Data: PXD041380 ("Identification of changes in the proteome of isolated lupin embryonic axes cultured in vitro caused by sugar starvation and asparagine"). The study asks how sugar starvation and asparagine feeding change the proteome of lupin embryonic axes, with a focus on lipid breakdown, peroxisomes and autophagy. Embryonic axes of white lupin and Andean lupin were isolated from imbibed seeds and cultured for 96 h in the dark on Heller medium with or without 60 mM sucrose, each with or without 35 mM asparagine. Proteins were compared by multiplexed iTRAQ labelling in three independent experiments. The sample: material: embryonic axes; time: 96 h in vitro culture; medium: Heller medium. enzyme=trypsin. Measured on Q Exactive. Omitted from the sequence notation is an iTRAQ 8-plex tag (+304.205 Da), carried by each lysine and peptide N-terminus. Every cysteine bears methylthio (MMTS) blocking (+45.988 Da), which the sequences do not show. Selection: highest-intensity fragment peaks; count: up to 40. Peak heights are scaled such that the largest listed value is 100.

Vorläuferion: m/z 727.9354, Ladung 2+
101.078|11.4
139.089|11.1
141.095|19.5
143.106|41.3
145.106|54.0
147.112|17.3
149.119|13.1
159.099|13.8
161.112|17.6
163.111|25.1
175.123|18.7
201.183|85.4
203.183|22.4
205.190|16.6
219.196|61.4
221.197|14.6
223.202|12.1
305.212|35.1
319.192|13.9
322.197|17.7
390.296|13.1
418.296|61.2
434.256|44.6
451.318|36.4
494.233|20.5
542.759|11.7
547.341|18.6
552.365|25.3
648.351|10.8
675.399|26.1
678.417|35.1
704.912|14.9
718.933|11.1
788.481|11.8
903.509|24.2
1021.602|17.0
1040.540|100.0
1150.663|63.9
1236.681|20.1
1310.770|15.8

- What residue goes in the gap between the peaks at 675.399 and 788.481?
  The separation is 113.082, consistent with leucine or isoleucine (L/I) at residue mass 113.084.

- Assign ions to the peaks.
  434.256	b1+
451.318	y1+
305.212	intact tag
675.399	b3+
552.365	y2+
903.509	b5+
547.341	b2+
788.481	b4+
718.933	parent-H2O++

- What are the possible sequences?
  - ELQLDTK | high, 99%